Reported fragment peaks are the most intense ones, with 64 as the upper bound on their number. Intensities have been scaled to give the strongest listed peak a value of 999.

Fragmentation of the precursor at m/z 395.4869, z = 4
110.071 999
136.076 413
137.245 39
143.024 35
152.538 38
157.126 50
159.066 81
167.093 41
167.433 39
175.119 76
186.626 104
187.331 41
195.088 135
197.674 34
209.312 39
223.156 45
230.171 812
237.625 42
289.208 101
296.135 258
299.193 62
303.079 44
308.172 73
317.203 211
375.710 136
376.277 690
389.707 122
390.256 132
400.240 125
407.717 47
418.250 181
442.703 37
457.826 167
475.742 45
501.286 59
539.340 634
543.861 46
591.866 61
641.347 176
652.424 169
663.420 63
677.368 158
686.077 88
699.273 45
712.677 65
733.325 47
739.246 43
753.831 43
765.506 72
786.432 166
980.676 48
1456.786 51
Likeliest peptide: [TMT6plex]-STTTGHLIYK[TMT6plex]
Estimated probability: 99%
Formula: C66[13C]8H121N15[15N]2O20
Calculated monoisotopic mass: 1577.9183 Da
Error: +0.1 ppm
Intensity explained: 71%
Bond coverage: 7 of 9
Measured neutral mass: 1577.918 Da
Stretches of unproven order: T3-G5
Matched peaks:
Imm-H	110.071
Imm-Y	136.076
GH-CO internal	167.093
GH internal	195.088
cleaved tag	230.171
a1	289.208
TGH internal	296.135
GHL internal	308.172
b1	317.203
y1	376.277
a2	390.256
b2-H2O	400.240
b6^2	407.717
b2	418.250
b3-H2O	501.286
y2	539.340
y3	652.424
b5	677.368
y4	765.506

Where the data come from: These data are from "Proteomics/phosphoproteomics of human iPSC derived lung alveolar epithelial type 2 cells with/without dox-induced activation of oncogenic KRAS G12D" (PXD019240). Taxon: Homo sapiens. Experimental condition: strain: iPSC line with NKX2-1 GFP and SFTPC tdTomato reporters; material: iPSC-derived alveolar epithelial type 2 cells; genotype: doxycycline-inducible KRAS G12D in AAVS1; extract: whole proteome; tmt mix: doxycycline vs vehicle. The digestion used trypsin. The instrument was Q Exactive HF-X. Where isotope peaks gave a fragment's charge, it was converted to its singly charged m/z.